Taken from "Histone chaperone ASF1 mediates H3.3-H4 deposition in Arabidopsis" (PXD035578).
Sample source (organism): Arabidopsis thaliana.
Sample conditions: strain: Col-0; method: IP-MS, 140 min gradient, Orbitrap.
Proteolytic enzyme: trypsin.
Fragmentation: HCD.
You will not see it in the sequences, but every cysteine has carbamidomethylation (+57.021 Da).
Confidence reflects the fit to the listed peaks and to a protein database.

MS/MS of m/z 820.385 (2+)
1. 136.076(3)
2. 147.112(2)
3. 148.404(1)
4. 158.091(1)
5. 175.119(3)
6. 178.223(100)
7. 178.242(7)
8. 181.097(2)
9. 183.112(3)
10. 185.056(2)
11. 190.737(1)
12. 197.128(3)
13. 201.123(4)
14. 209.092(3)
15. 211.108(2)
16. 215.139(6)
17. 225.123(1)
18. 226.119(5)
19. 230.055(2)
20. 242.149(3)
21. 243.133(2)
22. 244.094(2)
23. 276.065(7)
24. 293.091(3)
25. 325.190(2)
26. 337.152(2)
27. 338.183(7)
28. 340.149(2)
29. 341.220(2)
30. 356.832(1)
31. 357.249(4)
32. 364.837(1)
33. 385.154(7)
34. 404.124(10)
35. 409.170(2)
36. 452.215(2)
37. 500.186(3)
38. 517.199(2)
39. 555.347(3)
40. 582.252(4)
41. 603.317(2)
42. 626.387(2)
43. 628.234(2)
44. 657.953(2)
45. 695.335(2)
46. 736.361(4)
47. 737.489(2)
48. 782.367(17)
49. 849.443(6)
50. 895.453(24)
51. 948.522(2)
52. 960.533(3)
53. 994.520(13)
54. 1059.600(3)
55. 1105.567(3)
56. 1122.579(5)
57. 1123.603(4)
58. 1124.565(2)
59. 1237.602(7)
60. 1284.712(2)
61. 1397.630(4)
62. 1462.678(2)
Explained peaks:
175.119: y1 +R
338.183: y2 +Y
582.252: y4 +S[Formyl]E
695.335: y5 +L
782.367: y6 +S
895.453: y7 +L
994.520: y8 +V
1122.579: y9 +Q
1237.602: y10 +D
1397.630: y11 +C
243.133: b2 +EL
158.091: y1-NH3
225.123: b2-H2O
385.154: b3-H2O
500.186: b4-H2O
628.234: b5-H2O
215.139: a2
341.220: internal QVL
404.124: internal CDQ
136.076: imm(Y)
Assignment: ELCDQVLSLS[Formyl]EYR
Confidence: 90%
Not ruled out: -
Modified residues: formylation on S10; Explained intensity: 37%; Cleavages seen: 10 of 12; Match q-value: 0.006; From protein: Probable nucleolar protein 5-2 (NOP5-2, Q9MAB3); Neutral mass: 1638.755 Da; Residues whose order the peaks leave open: E1-L2, S10-E11